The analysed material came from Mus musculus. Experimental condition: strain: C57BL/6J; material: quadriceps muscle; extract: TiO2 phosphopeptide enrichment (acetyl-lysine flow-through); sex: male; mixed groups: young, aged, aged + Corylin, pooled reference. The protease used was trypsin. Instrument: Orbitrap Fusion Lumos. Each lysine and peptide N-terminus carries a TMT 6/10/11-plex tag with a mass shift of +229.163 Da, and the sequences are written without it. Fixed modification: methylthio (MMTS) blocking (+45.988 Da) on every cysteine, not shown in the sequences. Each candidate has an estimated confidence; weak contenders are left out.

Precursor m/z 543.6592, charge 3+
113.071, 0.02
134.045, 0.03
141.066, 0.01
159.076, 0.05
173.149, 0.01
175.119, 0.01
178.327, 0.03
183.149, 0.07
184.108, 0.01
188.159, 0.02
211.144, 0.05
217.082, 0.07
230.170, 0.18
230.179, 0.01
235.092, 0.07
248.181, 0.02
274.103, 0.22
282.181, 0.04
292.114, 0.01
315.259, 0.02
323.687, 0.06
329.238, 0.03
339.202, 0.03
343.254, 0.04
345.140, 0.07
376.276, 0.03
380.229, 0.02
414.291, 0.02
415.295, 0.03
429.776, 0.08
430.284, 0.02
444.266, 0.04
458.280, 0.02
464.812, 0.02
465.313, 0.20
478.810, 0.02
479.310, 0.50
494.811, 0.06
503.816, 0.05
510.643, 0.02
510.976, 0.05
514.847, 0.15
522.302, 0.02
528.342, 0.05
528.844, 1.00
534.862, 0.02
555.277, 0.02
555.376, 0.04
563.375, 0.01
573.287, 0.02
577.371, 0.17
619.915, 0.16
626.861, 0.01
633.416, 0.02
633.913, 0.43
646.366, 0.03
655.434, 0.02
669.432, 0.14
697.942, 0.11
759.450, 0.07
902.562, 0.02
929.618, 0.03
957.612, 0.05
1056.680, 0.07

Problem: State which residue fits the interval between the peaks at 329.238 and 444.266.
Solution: They sit 115.028 apart, and that matches aspartate (D) (residue mass 115.027).

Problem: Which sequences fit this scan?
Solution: VDKGVVPLAGTD
Confidence: very strong

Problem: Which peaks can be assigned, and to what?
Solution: y1+ = 134.05, y2+ = 235.09, y3+ = 292.11, y6+ = 573.29, b1+ = 329.24, b2+ = 444.27, b4++ = 429.78, b5+ = 957.61, b5++ = 479.31, b6+ = 1056.68, b6++ = 528.84, b7++ = 577.37, b8++ = 633.91, b9++ = 669.43, b10++ = 697.94, y2-H2O+ = 217.08, y3-H2O+ = 274.10, y4-H2O+ = 345.14, y6-H2O+ = 555.28, a5+ = 929.62, internal-GT-H2O = 141.07, internal-GT = 159.08, internal-PL-CO = 183.15, internal-PL = 211.14, internal-PLA = 282.18, internal-PLAG = 339.20, cleaved tag = 230.17

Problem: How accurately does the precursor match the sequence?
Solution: The computed m/z is 543.6590; the error is therefore +0.4 ppm.

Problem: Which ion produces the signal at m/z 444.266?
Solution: The ion b2+ gives the peak at m/z 444.266; it corresponds to the first 2 residues (VD), charge 1+.

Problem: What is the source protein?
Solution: Fructose-bisphosphate aldolase C (Aldoc, P05063), residues 109 to 120.

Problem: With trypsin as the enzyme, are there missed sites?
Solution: The count is 1, after K3.